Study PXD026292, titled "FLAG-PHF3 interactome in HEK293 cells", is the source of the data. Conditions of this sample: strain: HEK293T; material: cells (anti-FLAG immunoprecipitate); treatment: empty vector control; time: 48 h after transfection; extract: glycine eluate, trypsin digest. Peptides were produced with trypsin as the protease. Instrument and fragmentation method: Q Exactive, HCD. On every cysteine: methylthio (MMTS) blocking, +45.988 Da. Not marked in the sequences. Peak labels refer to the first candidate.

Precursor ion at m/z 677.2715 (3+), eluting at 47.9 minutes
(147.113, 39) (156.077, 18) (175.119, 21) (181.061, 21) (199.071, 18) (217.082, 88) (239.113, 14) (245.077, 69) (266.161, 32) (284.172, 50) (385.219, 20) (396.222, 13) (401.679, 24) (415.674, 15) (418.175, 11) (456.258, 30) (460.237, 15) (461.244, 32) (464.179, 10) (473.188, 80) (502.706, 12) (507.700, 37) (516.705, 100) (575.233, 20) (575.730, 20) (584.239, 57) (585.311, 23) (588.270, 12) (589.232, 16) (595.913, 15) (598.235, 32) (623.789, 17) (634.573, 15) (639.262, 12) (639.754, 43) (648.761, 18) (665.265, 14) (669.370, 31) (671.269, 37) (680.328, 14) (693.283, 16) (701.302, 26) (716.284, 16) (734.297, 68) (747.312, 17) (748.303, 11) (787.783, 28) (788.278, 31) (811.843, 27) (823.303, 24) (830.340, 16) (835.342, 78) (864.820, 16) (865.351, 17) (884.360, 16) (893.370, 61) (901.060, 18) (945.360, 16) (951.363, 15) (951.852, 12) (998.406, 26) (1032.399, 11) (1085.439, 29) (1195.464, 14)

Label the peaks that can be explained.
ion	m/z
y1 +K	147.113
y2 +H	284.172
y3 +T	385.219
y4 +A	456.258
y6 +CE	734.297
y7 +T	835.342
y7²⁺	418.175
y8 +Y	998.406
y9 +S	1085.439
y12²⁺ +RHN[+0.9840]	747.312
y13²⁺ +E	811.843
y14²⁺ +Y	893.370
y14³⁺	595.913
b2 +DE	245.077
b5 +YER	693.283
b6 +H	830.340
b6²⁺	415.674
b7 +N[+0.9840]	945.360
b7²⁺	473.188
b8 +S	1032.399
b8²⁺	516.705
b9 +Y	1195.464
b9²⁺	598.235
b10²⁺ +T	648.761
b12²⁺ +CE	787.783
b13²⁺ +A	823.303
y2-H2O	266.161
y6-H2O	716.284
y14-H2O²⁺	884.360
b7-H2O²⁺	464.179
b8-H2O²⁺	507.700
b9-H2O²⁺	589.232
b10-H2O²⁺	639.754
b14-H2O²⁺	864.820
a2	217.082
prec-H2O³⁺	671.269
int(TH)	239.113
b12²⁺ 13C	788.278

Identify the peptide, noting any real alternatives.
DEYERHN[+0.9840]SYTCEATHK, probability 99%